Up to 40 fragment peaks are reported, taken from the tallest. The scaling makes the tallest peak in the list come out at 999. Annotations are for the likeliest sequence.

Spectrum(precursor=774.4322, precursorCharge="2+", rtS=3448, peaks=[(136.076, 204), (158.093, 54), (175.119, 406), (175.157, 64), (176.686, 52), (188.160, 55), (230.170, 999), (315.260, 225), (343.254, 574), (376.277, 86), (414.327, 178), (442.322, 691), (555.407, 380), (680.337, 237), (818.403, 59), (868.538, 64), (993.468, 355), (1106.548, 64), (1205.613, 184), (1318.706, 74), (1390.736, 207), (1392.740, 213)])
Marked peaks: {"136.076": "imm. Y", "158.093": "y1-NH3+", "175.119": "y1+", "230.170": "cleaved tag", "315.260": "a1+", "343.254": "b1+", "414.327": "a2+", "442.322": "b2+", "555.407": "b3+", "680.337": "y6+", "868.538": "b6+", "993.468": "y9+", "1106.548": "y10+", "1205.613": "y11+"}
Suggested sequence: [+229.1629]-LVIPSELGYGDR, probability 90%
Theoretical neutral mass: 1546.8558 Da | Precursor mass error: -3.8 ppm | Share of listed intensity explained: 85% | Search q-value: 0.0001 | Measured neutral mass: 1546.850 Da | Residues whose order the peaks leave open: P4-E6, L7-D11

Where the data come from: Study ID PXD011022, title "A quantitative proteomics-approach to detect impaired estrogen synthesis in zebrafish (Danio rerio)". The sample derives from Danio rerio. Tissue homogenized in urea/thiourea/CHAPS/TEAB; TCEP reduction, iodoacetamide alkylation, overnight trypsin digestion; TMT-6plex labelling and pooling; nanoLC gradient 5–95% acetonitrile, data-dependent acquisition on Q Exactive. Sample details: material: testis; time: 21 days exposure. Proteins were cut into peptides with trypsin. MS used: Q Exactive.